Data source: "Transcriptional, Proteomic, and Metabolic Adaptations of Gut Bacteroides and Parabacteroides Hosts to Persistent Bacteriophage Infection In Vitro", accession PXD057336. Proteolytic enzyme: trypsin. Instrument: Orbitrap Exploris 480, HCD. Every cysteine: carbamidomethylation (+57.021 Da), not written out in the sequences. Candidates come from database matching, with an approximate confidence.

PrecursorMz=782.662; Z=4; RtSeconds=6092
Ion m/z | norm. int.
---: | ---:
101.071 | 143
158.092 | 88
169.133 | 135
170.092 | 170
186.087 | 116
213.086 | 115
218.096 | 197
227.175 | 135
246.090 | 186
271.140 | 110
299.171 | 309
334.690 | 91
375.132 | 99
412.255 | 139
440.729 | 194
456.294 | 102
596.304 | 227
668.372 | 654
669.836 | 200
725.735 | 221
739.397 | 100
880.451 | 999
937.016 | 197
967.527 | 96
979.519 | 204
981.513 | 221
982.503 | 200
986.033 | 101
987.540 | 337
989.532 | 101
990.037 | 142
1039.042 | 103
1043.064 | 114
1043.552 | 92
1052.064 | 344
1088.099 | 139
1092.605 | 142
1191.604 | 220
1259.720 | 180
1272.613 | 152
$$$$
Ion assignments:
| m/z | ion |
|---|---|
| 101.07 | imm. Q |
| 158.09 | a2+ |
| 186.09 | b2+ |
| 213.09 | internal PD |
| 227.18 | internal LI |
| 299.17 | b3+ |
| 334.69 | y6++ |
| 412.26 | b4+ |
| 440.73 | y8++ |
| 456.29 | y4+ |
| 668.37 | y6+ |
| 880.45 | y8+ |
| 979.52 | y9+ |
| 981.51 | b9+ |
| 1092.61 | y10+ |
Top hit: NALIQAQNQPVAEVTETEVIVPDPDIAPR (90%)
Molecular formula: C136H223N37O47
Monoisotopic mass: 3126.6197 Da
Share of listed intensity explained: 47%
Neutral mass: 3126.619 Da